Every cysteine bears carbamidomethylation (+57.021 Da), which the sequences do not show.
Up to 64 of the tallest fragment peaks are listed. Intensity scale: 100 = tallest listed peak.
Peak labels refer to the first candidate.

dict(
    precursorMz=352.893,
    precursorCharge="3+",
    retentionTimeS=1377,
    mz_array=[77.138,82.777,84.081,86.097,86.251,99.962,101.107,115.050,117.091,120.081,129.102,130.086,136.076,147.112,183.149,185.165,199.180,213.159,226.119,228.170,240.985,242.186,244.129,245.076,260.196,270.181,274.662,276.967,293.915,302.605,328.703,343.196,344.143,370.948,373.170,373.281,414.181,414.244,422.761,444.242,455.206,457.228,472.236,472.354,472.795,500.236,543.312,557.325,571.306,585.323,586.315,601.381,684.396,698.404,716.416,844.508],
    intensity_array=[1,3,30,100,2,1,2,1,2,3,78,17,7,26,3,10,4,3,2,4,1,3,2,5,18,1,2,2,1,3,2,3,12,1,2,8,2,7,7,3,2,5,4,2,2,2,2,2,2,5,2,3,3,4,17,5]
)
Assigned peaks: 147.112 (y1), 260.196 (y2), 373.281 (y3), 472.354 (y4), 601.381 (y5), 716.416 (y6), 844.508 (y7), 422.761 (y7^2), 213.159 (b2), 585.323 (b5), 684.396 (b6), 129.102 (y1-H2O), 130.086 (y1-NH3), 242.186 (y2-H2O), 698.404 (y6-H2O), 414.244 (y7-NH3^2), 185.165 (a2), 557.325 (a5), 228.170 (internal-VK), 244.129 (internal-KD), 245.076 (internal-DE), 343.196 (internal-VKD), 344.143 (internal-DEV), 373.170 (internal-KDE), 457.228 (internal-DEVI), 472.236 (internal-VKDE), 84.081 (immonium K-NH3), 86.097 (immonium L/I), 101.107 (immonium K)
Sequences that fit:
  IVKDEVILK (very strong, 99%)
PTMs: none
Molecular formula: C49H89N11O14
Monoisotopic mass: 1055.6590 Da
Intensity explained: 87%
Backbone bonds with an ion: 7 of 8
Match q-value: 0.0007
From protein: Phosphatidylserine decarboxylase (ASPBRDRAFT_49221, A0A1L9U396)
Protein positions: 207-215

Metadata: Origin (species): Aspergillus brasiliensis CBS 101740. Conditions of this sample: strain: CBS 101740; material: conidia; treatment: untreated control; dose: 0 J/cm2. Proteolysis was carried out with trypsin. MS/MS acquired on Q Exactive HF.